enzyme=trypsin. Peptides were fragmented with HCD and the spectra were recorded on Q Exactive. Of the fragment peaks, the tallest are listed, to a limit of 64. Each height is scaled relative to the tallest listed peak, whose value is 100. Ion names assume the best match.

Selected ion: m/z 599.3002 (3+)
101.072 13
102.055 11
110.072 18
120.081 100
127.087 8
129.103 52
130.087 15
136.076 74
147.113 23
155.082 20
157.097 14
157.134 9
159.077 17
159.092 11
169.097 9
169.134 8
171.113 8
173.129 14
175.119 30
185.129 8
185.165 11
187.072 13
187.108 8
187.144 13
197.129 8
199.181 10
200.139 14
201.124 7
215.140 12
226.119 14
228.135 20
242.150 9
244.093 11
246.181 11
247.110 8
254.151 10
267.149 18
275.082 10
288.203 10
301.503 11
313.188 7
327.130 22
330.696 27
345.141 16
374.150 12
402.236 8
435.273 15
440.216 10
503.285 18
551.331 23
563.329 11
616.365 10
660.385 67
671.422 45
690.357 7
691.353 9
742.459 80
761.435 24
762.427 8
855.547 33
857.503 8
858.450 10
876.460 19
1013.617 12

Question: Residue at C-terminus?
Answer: It is arginine (R).

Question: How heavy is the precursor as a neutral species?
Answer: That works out to 1794.879 Da: (m/z − 1.00728) × 3.

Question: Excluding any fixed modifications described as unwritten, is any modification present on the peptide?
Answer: Yes. To be listed: carbamidomethylation on C4.

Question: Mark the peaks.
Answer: Imm-Q = 101.072, Imm-F = 120.081, a_2 = 129.103, Imm-Y = 136.076, b_2 = 157.097, y_1 = 175.119, y_2 = 288.203, y_5++ = 330.696, int(VNC(cam)) = 374.150, y_3 = 435.273, y_4 = 563.329, y_5 = 660.385, y_6 = 761.435, y_7-H2O = 858.450, y_7 = 876.460

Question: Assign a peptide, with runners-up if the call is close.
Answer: GVNC(cam)VINYDTPQFIR
Confidence: confident

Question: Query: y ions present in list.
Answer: y1, y2, y3, y4, y5, y6 and y7.

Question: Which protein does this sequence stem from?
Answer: ATP-dependent RNA helicase (DDX51, A0A8V1A5D6, Gallus gallus), residues 583 to 597.

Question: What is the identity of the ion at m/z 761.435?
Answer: At m/z 761.435: y_6, corresponding to the last 6 residues (TPQFIR), charge 1+.

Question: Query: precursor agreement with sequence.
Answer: The calculated m/z is 599.2980, so the error is +3.6 ppm.